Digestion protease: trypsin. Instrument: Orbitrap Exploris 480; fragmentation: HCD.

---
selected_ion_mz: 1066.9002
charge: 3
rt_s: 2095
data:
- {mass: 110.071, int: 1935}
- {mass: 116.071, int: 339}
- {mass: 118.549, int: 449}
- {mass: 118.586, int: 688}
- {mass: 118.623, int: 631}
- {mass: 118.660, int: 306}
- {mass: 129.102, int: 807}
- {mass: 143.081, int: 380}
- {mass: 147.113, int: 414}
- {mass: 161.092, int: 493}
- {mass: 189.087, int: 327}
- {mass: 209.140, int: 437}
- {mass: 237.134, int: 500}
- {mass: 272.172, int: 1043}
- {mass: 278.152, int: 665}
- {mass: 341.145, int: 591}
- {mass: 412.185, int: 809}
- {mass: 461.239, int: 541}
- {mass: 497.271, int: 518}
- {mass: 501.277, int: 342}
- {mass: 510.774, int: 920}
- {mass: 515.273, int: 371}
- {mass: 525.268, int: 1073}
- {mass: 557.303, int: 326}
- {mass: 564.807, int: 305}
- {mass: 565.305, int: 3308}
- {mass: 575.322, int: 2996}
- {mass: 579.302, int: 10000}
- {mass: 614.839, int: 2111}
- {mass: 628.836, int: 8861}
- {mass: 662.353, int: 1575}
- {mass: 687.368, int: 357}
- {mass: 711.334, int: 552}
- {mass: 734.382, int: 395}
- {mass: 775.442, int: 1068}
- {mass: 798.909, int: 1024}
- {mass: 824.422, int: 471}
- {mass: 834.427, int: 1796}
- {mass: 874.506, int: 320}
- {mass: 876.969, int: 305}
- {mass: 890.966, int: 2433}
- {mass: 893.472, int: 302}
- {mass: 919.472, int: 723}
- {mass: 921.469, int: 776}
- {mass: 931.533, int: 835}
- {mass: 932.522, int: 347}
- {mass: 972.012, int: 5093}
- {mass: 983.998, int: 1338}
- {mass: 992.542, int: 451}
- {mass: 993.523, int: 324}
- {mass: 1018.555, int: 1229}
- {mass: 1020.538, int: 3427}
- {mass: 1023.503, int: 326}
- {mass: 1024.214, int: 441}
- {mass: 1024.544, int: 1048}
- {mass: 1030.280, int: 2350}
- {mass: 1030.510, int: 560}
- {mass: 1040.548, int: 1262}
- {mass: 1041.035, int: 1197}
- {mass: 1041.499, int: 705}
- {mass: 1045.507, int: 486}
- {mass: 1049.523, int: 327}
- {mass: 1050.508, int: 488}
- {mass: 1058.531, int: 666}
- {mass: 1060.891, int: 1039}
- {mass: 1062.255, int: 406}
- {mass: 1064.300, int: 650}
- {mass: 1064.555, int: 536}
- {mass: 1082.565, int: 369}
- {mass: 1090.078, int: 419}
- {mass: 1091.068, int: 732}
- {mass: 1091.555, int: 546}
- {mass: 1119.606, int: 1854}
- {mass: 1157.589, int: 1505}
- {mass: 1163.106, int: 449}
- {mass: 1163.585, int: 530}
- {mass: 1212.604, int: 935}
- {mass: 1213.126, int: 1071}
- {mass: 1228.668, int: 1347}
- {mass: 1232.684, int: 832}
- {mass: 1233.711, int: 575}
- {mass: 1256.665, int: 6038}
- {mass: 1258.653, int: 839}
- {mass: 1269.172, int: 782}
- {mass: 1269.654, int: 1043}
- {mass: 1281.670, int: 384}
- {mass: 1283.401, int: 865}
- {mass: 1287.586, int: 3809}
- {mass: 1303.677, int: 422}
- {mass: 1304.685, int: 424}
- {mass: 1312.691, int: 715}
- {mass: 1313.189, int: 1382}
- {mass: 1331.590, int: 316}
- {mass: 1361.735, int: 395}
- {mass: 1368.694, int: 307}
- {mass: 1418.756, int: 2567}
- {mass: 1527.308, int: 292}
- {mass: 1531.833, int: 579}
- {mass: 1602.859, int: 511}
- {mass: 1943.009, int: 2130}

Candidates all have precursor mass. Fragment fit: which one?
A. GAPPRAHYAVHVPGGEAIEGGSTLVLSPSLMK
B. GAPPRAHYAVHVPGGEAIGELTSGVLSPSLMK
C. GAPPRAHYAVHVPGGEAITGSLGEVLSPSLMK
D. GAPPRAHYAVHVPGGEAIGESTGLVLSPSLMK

The answer is B, GAPPRAHYAVHVPGGEAIGELTSGVLSPSLMK. Compare the matched b and y ions: 31 for A, 37 for B, 29 for C and 33 for D.

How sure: high
Annotated peaks: b11^2 at 579.30; b12^2 at 628.84; b12 at 1256.67; y20^2 at 972.01; b10 at 1020.54; y5 at 575.32; y14 at 1418.76; b18^2 at 890.97; y20 at 1943.01; H immonium at 110.07; y11 at 1119.61; b17^2 at 834.43; y6 at 662.35; b11 at 1157.59; b27^2 M+1 at 1313.19; a12 at 1228.67; b20^2 at 984.00; b21^2 at 1040.55; y10 at 1018.56; int(PGGEAI) at 525.27; y7 at 775.44; y30^3 M+1 at 1024.54; precursor-H2O^3 at 1060.89; b16^2 at 798.91; b10^2 at 510.77; y9 at 931.53; y12 at 1232.68; int(PGGEA) at 412.19; y1-H2O at 129.10; b26^2 at 1269.17; b9 at 921.47; b22^2 at 1091.07; b19^2 at 919.47; b27^2 at 1312.69; y2 at 278.15; int(PGGE) at 341.15; y15 at 1531.83; b9^2 at 461.24; y16 at 1602.86; int(VH) at 237.13; int(TS-CO) at 161.09; a10 at 992.54; b24^2 at 1163.11; y30^3 at 1024.21; int(VH-CO) at 209.14; b27-H2O^2 at 1303.68; y22^2 at 1090.08; y1 at 147.11; b15^2 at 734.38; y13 at 1361.74; b22-NH3^2 at 1082.57; b7 at 687.37; y10-NH3^2 at 501.28; int(TS) at 189.09; y5-H2O at 557.30; y8 at 874.51; a9 at 893.47; y30-NH3^2 at 1527.31